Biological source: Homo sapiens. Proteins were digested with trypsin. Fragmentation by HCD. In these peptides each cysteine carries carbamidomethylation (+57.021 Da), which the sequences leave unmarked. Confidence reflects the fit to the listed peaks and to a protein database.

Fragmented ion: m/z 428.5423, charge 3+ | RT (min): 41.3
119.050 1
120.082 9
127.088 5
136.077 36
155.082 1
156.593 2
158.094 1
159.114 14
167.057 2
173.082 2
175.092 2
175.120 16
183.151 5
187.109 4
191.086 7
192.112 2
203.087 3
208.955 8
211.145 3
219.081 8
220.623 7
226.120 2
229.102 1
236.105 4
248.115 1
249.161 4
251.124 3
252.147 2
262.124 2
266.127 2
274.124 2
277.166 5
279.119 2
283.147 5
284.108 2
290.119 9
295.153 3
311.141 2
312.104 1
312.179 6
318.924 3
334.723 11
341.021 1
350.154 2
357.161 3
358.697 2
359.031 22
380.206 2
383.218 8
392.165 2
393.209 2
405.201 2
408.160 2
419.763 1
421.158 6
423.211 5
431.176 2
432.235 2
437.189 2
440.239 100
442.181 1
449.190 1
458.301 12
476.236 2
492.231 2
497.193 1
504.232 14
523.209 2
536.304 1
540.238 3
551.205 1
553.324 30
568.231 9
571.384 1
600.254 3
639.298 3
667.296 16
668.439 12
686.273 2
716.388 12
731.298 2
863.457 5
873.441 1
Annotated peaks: 120.08 [imm. F] | 136.08 [imm. Y] | 155.08 [b_2-CH4SO] | 156.59 [y_2 2+] | 158.09 [y_1-NH3] | 175.09 [int. AM-CO] | 175.12 [y_1] | 191.09 [a_2] | 192.11 [y_3 2+] | 203.09 [int. AM] | 219.08 [b_2] | 220.62 [y_4 2+] | 226.12 [b_3-CH4SO] | 251.12 [int. MF-CO] | 262.12 [a_3] | 266.13 [int. GAH] | 274.12 [int. AAM] | 277.17 [y_5 2+] | 279.12 [int. MF] | 283.15 [int. FY-CO] | 290.12 [b_3] | 295.15 [y_2-NH3] | 311.14 [int. FY] | 312.18 [y_2] | 350.15 [int. AMF] | 357.16 [b_4-CH4SO] | 358.70 [y_6 2+] | 383.22 [y_3] | 421.16 [b_4] | 423.21 [y_4-NH3] | 432.24 [y_7 2+] | 440.24 [y_4] | 442.18 [int. MFY] | 504.23 [b_5-CH4SO] | 540.24 [a_5] | 553.32 [y_5] | 568.23 [b_5] | 667.30 [b_6-CH4SO] | 716.39 [y_6] | 731.30 [b_6] | 863.46 [y_7]
Top hit: M(ox)AAMFYIGAHR
Confidence: 80%
Alternatives: MAAM(ox)FYIGAHR (20%)
The doubt is over which residue is modified.
Protein match: Mitogen-activated protein kinase kinase kinase 19 (MAP3K19, Q56UN5)
Residues: 1273-1283